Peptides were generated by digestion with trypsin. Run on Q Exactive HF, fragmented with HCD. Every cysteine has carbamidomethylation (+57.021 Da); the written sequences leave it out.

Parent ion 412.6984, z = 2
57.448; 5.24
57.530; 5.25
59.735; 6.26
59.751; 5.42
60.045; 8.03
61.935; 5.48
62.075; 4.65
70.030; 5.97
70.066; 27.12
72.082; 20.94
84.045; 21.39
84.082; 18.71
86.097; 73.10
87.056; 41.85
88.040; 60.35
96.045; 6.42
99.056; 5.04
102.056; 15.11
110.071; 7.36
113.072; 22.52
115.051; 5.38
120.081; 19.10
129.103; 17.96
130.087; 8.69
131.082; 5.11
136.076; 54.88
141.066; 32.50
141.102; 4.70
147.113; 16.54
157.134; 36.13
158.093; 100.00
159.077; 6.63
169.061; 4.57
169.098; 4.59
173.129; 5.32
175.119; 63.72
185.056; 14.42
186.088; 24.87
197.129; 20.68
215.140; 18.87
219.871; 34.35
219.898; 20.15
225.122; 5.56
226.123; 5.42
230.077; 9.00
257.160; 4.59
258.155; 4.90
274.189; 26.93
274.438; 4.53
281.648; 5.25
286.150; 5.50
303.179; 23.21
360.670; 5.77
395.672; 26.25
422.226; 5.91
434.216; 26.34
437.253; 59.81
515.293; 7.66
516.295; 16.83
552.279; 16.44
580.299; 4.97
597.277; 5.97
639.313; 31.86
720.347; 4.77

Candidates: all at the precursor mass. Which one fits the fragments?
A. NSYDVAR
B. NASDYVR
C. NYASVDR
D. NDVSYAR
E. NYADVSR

B, that is, NASDYVR. Matched b and y ions stand at 1 for A, 6 for B, 1 for C, 2 for D and 1 for E.

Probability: 0.98
Labelled peaks:
175.119,y1
274.189,y2
437.253,y3
552.279,y4
639.313,y5
186.088,b2
257.160,y2-NH3
169.061,b2-NH3
87.056,a1
158.093,a2
60.045,Imm-S
72.082,Imm-V
88.040,Imm-D
136.076,Imm-Y